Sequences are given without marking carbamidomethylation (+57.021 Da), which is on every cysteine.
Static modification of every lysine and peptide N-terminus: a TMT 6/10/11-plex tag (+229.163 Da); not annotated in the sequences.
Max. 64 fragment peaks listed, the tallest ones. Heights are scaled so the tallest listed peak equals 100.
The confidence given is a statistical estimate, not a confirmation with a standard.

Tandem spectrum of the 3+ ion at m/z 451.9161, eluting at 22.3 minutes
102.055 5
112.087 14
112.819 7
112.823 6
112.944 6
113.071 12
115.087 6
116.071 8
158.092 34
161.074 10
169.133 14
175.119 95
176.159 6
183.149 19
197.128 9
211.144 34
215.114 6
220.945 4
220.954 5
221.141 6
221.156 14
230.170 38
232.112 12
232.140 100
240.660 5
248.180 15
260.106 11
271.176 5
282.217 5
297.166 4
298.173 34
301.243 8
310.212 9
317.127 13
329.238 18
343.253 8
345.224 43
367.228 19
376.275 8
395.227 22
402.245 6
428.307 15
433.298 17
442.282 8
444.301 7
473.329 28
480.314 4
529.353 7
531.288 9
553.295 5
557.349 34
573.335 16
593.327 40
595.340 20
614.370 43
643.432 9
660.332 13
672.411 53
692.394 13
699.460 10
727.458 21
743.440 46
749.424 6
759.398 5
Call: HLDVEELNR
How sure: 0.99
Molecular formula: C55[13C]4H97N16[15N]O19; Theoretical neutral mass: 1352.7251 Da; Precursor error: +1.0 ppm; Backbone bonds with an ion: 7 of 8; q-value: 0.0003; Cleavage: one end was not made by the enzyme
Fragment annotation:
- 102.055: immonium E
- 112.087: immonium R-17
- 158.092: y1-17
- 175.119: y1
- 230.170: tag ion
- 240.660: b2^2
- 298.173: b3^2
- 367.228: b1
- 402.245: y3
- 480.314: b2
- 531.288: y4
- 595.340: b3
- 660.332: y5
- 759.398: y6

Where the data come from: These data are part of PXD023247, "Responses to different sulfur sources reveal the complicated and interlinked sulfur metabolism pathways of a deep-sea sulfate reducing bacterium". The specimen is from Oceanidesulfovibrio marinus. Conditions of this sample: run type: fraction series; strain: CS1; material: cells. Proteins were cut into peptides with trypsin. MS2 spectra: HCD, acquired on Q Exactive Plus.